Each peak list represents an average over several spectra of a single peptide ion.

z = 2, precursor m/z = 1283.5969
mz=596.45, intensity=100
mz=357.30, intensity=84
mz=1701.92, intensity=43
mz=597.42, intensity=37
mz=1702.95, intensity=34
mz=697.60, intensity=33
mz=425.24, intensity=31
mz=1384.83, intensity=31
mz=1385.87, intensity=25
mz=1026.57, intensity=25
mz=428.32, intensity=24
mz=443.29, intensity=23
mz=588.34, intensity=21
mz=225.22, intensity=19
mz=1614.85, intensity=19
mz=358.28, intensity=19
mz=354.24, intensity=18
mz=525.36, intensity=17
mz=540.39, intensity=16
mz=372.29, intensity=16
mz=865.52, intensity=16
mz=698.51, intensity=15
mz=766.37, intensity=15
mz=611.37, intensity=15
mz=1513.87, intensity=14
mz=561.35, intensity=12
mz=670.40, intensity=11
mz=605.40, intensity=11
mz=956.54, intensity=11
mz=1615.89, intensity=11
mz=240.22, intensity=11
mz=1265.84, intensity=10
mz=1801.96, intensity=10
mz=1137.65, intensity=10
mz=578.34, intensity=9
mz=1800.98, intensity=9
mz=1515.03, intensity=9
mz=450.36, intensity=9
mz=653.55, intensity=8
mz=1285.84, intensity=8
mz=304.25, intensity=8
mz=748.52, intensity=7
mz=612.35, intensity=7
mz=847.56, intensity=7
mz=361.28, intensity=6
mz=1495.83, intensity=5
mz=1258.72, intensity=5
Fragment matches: 357.30 is y3 +PLK, 428.32 is y4 +A, 596.45 is y6 +PA, 697.60 is y7 +T, 1026.57 is y10 +AEE, 1384.83 is y13 +TEQ, 1513.87 is y14 +E, 1614.85 is y15 +T, 1701.92 is y16 +S, 1800.98 is y17 +V, 372.29 is b3 +ELE, 443.29 is b4 +A, 766.37 is b6 +YC(cam), 865.52 is b7 +V, 1137.65 is y11-NH3, 1495.83 is y14-H2O, 225.22 is b2-H2O, 354.24 is b3-H2O, 425.24 is b4-H2O, 588.34 is b5-H2O, 847.56 is b7-H2O, 578.34 is a5 or y6-H2O, 358.28 is y3 13C, 597.42 is y6 13C, 698.51 is y7 13C, 1385.87 is y13 13C, 1515.03 is y14 13C, 1615.89 is y15 13C, 1702.95 is y16 13C, 1801.96 is y17 13C
Interpretation: ELEAYC(cam)VSTETEQAEETPAAPLK [99%]
Modified residues: carbamidomethylation on C6 | Elemental formula: C109H172N26O43S | Share of listed intensity explained: 81%

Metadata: Sample species: Zea mays. Tandem mass spectra were obtained by HCD. The fragment scans are low resolution (about ±0.5 m/z).